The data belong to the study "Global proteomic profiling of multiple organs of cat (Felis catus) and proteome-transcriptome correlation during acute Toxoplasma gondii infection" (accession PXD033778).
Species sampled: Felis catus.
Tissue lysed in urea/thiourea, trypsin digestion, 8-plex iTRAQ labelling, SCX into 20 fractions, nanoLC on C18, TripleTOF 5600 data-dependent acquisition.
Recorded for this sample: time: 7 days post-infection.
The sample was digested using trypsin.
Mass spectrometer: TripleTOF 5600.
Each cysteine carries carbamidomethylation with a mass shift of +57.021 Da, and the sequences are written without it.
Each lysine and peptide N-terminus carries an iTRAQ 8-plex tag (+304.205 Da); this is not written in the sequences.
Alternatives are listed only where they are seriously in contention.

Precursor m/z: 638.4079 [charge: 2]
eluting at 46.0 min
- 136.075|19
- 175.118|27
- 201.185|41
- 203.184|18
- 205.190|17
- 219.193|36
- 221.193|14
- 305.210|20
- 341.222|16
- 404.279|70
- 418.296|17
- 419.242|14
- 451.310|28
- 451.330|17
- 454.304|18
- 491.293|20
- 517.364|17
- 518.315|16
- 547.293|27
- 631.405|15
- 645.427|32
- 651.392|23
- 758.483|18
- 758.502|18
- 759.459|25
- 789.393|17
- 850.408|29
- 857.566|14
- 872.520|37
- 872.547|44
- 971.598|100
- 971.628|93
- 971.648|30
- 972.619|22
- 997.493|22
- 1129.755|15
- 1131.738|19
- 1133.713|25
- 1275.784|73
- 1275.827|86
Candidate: VIQIVLMR (prob. 0.99)
Modifications: only the fixed ones
Precursor mass error: -3.0 ppm
Bond coverage: 6 of 7
Protein's organism: Felis catus
Identified fragments: 175.12: y_1+, 419.24: y_3+, 518.32: y_4+, 631.41: y_5+, 759.46: y_6+, 872.55: y_7+, 404.28: b_1+, 517.36: b_2+, 645.43: b_3+, 758.50: b_4+, 857.57: b_5+, 454.30: IQIV internal, 305.21: intact tag